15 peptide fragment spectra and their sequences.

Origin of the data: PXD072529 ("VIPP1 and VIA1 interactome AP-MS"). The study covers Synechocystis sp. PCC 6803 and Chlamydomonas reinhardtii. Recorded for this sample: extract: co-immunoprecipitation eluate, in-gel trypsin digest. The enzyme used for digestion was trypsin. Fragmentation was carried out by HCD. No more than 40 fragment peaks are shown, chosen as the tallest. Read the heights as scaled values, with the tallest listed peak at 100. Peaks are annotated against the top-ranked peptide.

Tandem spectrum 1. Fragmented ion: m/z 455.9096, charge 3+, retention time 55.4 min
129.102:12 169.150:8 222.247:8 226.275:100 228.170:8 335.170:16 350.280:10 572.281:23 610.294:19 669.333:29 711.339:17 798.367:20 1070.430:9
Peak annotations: y4 at 572.281 | y5 +P at 669.333 | y5(2+) at 335.170 | b2 +VK at 228.170
Sequence: VKVPSDAPSYFR (prob. 90%)

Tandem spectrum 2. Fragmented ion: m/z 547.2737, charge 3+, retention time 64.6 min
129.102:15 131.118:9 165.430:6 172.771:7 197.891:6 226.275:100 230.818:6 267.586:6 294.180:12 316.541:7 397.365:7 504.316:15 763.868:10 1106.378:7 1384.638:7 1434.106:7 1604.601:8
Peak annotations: y2 +FK at 294.180 | y4 +PL at 504.316 | y12(2+) at 763.868 | y1-H2O at 129.102
Sequence: LC[+57.0215]TKEEDLM[+15.9949]PLFK (prob. 90%)

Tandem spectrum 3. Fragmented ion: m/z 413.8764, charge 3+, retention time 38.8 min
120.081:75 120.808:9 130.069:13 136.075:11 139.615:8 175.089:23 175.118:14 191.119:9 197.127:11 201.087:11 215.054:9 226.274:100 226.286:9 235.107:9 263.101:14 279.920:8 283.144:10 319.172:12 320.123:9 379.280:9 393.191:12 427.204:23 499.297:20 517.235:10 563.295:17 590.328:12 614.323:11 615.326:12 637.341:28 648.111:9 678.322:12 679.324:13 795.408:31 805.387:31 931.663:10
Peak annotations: y1 +R at 175.118 | y3 +HD at 427.204 | y5 +PI at 637.341 | y5(2+) at 319.172 | y7 +GT at 795.408 | a2 at 175.089
Sequence: MAEIGTPIHDR (prob. 90%)

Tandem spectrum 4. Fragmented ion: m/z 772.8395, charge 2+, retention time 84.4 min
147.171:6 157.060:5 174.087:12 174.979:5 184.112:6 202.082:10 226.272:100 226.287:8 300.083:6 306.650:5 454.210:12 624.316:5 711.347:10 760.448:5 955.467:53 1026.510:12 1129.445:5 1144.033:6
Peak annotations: y3 +C[+57.0215]FK at 454.210 | y5 +GL at 624.316 | y6 +S at 711.347 | y8 +PF at 955.467 | y9 +A at 1026.510 | b2 +NS at 202.082 | b3-NH3 at 300.083 | a2 at 174.087
Sequence: NSDDSAPFSGLC[+57.0215]FK (prob. 90%)

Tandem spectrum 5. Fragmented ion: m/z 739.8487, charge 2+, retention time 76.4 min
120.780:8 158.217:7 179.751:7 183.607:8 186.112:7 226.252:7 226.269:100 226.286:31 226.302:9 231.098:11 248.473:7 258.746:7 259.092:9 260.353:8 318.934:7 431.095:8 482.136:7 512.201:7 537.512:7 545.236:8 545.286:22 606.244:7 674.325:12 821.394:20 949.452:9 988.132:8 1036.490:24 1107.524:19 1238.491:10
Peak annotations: y4 at 545.286 | y5 +E at 674.325 | y6 +F at 821.394 | y7 +Q at 949.452 | y8 +S at 1036.490 | y9 +A at 1107.524 | b2 +EE at 259.092 | a2 at 231.098
Sequence: EELASQFEPLC[+57.0215]R (prob. 99%)

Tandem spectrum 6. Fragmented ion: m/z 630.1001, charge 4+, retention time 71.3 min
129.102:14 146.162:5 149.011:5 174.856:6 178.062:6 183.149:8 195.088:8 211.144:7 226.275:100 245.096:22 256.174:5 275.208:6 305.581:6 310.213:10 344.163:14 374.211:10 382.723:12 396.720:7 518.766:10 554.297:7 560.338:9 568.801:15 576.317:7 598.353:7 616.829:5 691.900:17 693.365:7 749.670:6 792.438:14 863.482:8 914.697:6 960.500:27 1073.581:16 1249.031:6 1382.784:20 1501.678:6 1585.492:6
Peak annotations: y2 +KK at 275.208 | y5 +EGV at 560.338 | y9 at 960.500 | y10 +L at 1073.581 | y13 +PLV at 1382.784 | y13(2+) at 691.900 | y16(2+) +PM[+15.9949]V at 863.482 | b2 +GH at 195.088 | b6 at 693.365 | b7 +V at 792.438 | b7(2+) at 396.720 | b9(2+) +PM[+15.9949] at 518.766 | b11(2+) +VP at 616.829 | y1-H2O at 129.102 | internal VPL at 310.213 | internal VPM[+15.9949] at 344.163 | internal PM[+15.9949]VPL at 554.297
Sequence: GHKIEQVPM[+15.9949]VPLVLDDAVEGVKK (prob. 90%)

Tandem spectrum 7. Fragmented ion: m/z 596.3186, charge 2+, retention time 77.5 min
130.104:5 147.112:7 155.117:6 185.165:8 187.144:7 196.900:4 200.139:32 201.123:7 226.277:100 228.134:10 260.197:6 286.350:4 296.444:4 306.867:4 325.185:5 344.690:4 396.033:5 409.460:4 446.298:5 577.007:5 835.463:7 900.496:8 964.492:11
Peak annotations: y1 +K at 147.112 | y2 +I at 260.197 | y4 +SV at 446.298 | y7 +M[+15.9949]EL at 835.463 | y8 +E at 964.492 | b2 +NL at 228.134 | a2 at 200.139
Sequence: NLEM[+15.9949]ELSVIK (prob. 99%)

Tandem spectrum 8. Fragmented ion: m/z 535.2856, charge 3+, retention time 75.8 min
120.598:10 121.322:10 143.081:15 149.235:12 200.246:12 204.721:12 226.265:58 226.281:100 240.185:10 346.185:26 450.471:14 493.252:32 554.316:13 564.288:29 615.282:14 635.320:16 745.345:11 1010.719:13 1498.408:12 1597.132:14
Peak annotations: y3 +GNR at 346.185 | y4 +F at 493.252 | y5 +A at 564.288 | y6 +A at 635.320
Sequence: LKEDILGEAAAFGNR (prob. 90%)

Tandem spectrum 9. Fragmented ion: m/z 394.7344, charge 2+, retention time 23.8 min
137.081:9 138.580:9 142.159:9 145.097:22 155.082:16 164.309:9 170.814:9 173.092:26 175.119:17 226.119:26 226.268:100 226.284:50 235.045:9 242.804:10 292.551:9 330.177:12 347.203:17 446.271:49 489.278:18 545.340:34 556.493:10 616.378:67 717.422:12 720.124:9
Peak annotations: y1 +R at 175.119 | y3 +TA at 347.203 | y4 +V at 446.271 | y5 +V at 545.340 | y6 +A at 616.378 | y7 +T at 717.422 | b2 +AT at 173.092 | y3-NH3 at 330.177 | b2-H2O at 155.082 | b3-H2O at 226.119 | a2 at 145.097
Sequence: ATAVVTAR (prob. 99%)

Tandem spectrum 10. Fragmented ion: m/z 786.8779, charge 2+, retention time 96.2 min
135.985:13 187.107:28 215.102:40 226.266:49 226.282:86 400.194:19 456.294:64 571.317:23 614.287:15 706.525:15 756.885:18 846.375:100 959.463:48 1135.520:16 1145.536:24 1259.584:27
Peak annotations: y4 at 456.294 | y5 +D at 571.317 | y7 +C[+57.0215]D at 846.375 | y8 +I at 959.463 | y9 +W at 1145.536 | y10 +N at 1259.584 | b2 +DV at 215.102 | b5 +VNW at 614.287 | a2 at 187.107 | internal VNW at 400.194
Sequence: DVVNWIC[+57.0215]DDPAIR (prob. 99%)

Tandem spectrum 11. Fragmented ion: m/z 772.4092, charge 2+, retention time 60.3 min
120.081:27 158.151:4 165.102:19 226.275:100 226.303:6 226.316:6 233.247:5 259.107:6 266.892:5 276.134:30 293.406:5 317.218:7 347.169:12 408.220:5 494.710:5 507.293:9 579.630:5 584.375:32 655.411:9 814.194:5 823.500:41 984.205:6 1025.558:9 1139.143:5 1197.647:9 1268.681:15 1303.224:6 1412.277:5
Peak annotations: y3 +IGK at 317.218 | y6 +PAV at 584.375 | y7 +A at 655.411 | y9 +PA at 823.500 | y11 +SD at 1025.558 | y13 +TA at 1197.647 | y14 +A at 1268.681 | b2 +FQ at 276.134 | b3 +A at 347.169 | b2-NH3 at 259.107 | internal PAAPA at 408.220 | internal PAAPAV at 507.293 | Imm-F at 120.081
Sequence: FQATASDPAAPAVIGK (prob. 90%)

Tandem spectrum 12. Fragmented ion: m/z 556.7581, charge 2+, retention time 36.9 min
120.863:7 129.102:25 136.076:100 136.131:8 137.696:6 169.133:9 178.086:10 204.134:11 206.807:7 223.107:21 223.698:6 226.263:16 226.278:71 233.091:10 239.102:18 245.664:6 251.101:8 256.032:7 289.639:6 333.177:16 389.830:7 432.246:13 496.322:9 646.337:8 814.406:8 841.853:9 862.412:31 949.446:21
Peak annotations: y2 +GK at 204.134 | y3 +E at 333.177 | y4 +V at 432.246 | y6 +DV at 646.337 | y8 +SE at 862.412 | y9 +S at 949.446 | b2 +YS at 251.101 | y1-H2O at 129.102 | b2-H2O at 233.091 | a2 at 223.107 | Imm-Y at 136.076
Sequence: YSSEDVVEGK (prob. 99%)

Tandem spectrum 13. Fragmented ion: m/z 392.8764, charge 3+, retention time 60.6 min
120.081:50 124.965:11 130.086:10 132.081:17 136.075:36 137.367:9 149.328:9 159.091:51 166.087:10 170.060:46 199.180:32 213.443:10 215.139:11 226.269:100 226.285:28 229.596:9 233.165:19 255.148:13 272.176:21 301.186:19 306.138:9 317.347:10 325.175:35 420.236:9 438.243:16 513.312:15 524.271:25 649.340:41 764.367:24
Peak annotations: y3 +PGK at 301.186 | y4 +H at 438.243 | y6 +PN at 649.340 | y6(2+) at 325.175 | y7 +D at 764.367 | y1-NH3 at 130.086 | y4-H2O at 420.236 | a2 at 272.176 | Imm-W at 159.091
Sequence: WLLDPNHPGK (prob. 90%)

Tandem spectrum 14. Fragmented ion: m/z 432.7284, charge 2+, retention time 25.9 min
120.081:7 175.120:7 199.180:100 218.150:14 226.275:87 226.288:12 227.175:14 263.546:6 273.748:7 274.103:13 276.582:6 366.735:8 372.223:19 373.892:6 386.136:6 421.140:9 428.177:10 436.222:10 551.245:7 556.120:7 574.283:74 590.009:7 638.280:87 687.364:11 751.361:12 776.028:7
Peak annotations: y2 +AK at 218.150 | y4 +AM[+15.9949] at 436.222 | y5 +D at 551.245 | y6 +S at 638.280 | y7 +I at 751.361 | b2 +LI at 227.175 | y4-CH4SO at 372.223 | y6-CH4SO at 574.283 | y7-CH4SO at 687.364 | a2 at 199.180 | internal SDA at 274.103 | internal SDAM[+15.9949] at 421.140
Sequence: LISDAM[+15.9949]AK (prob. 99%)

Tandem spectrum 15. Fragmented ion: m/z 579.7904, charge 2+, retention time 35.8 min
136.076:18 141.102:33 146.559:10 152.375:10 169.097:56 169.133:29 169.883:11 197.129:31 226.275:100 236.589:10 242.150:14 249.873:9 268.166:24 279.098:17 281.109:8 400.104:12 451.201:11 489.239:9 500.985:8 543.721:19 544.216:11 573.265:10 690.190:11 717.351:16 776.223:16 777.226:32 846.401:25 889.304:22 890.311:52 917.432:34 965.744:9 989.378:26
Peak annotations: y4 at 489.239 | y6 +EV at 717.351 | y7 +E at 846.401 | y8 +A at 917.432 | b3 +AAV at 242.150
Sequence: AAVAEEVEANR (prob. 90%)